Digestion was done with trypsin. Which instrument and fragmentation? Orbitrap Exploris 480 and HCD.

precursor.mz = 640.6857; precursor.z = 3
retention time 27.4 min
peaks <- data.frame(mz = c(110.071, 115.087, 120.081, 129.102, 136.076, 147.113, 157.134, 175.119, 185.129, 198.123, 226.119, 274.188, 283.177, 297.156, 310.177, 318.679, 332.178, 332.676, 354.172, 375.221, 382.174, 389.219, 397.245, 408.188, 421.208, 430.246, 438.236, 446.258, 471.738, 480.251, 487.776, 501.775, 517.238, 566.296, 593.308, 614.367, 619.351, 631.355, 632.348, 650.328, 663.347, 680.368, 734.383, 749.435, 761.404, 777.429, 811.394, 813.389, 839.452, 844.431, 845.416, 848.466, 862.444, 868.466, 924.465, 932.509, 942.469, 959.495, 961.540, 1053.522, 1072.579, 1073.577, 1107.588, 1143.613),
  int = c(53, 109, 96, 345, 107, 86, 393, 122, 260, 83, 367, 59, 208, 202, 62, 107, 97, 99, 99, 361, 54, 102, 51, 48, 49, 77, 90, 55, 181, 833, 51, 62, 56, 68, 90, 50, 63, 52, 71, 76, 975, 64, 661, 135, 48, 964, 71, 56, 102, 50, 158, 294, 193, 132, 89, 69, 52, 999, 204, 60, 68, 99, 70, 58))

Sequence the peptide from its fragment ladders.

The precursor's neutral mass is 1919.035 Da, given m/z 640.6857 and charge 3+.

In the y series, reading runs from the C-terminus and begins at water plus a proton (19.018):
y1 147.113: +128.095 = K
y2 310.177: +163.064 = Y
y3 438.236: +128.059 = Q
y4 566.296: +128.060 = Q
y5 663.347: +97.051 = P
y6 734.383: +71.036 = A
y7 862.444: +128.061 = Q
y8 959.495: +97.051 = P
y9 1072.579: +113.084 = L/I
y10 1143.613: +71.034 = A
Step from the last y ion to MH+: 776.43 = a stretch that the mass alone does not identify

b ladder, starting at 1.007 for a proton, read from the N-terminus:
b2 185.129: +184.122 = a gap that fits A + L/I (order open)
b? 614.367: +429.238 = a stretch that the mass alone does not identify
b? 777.429: +163.062 = Y
b? 848.466: +71.037 = A

From these steps alone: [184.122 Da][429.238 Da]YALPQAPQQYK. Mass does not tell L from I, so L stands for either.

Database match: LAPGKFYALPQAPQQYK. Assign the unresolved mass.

184.122 Da is LA, whose residues add up to 184.121.
429.238 Da is PGKF, whose residues add up to 429.238.
Total: 1919.031 Da calculated, 1919.035 Da from the precursor.

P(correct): 0.99
Peak assignments:
959.495	y8
663.347	y5
777.429	b7
480.251	y8(2+)
734.383	y6
157.134	a2
226.119	PQ internal
129.102	y1-H2O
848.466	b8
185.129	b2
283.177	PGK internal
297.156	PQA internal
862.444	y7
471.738	y8-NH3(2+)
845.416	y7-NH3
749.435	a7
868.466	y15(2+)
136.076	immonium Y
389.219	b7(2+)
332.178	y5(2+)
120.081	immonium F
593.308	PGKFY internal
438.236	y3
147.113	y1
198.123	PQ-CO internal
430.246	PGKF internal
650.328	PQAPQQ internal
1072.579	y9
566.296	y4
310.177	y2
1143.613	y10
517.238	PQQY internal
382.174	FYA internal
942.469	y8-NH3
614.367	b6
421.208	y3-NH3